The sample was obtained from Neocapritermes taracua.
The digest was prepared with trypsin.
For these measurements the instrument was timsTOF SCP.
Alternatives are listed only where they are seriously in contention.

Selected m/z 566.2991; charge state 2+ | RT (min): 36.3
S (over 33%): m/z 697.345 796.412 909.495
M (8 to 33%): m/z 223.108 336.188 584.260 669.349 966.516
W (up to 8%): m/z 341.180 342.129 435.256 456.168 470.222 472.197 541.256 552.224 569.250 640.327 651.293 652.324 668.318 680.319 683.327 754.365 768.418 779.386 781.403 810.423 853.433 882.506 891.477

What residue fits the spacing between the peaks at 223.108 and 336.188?
With a residue mass of 113.084, leucine or isoleucine (L/I) matches the gap of 113.080.

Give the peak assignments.
223.108 → y2 +GF
336.188 → y3 +L
435.256 → y4 +V
341.180 → b3 +KPD
470.222 → b4 +E
584.260 → b5 +N
697.345 → b6 +I
796.412 → b7 +V
909.495 → b8 +L
966.516 → b9 +G
680.319 → b6-NH3
779.386 → b7-NH3
891.477 → b8-H2O
669.349 → a6
768.418 → a7
342.129 → internal PDE
456.168 → internal PDEN
472.197 → internal DENI
569.250 → internal PDENI
668.318 → internal PDENIV

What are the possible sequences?
KPDENIVLGF
Conf.: high, 99%
Close rivals: none

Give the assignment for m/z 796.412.
The annotation at m/z 796.412 is b7, which stands for the first 7 residues (KPDENIV), charge 1+.

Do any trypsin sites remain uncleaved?
Missed cleavages: none.

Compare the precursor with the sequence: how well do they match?
Computed m/z 566.3059, giving -11.9 ppm error.

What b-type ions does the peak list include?
b3, b4, b5, b6, b7, b8 and b9.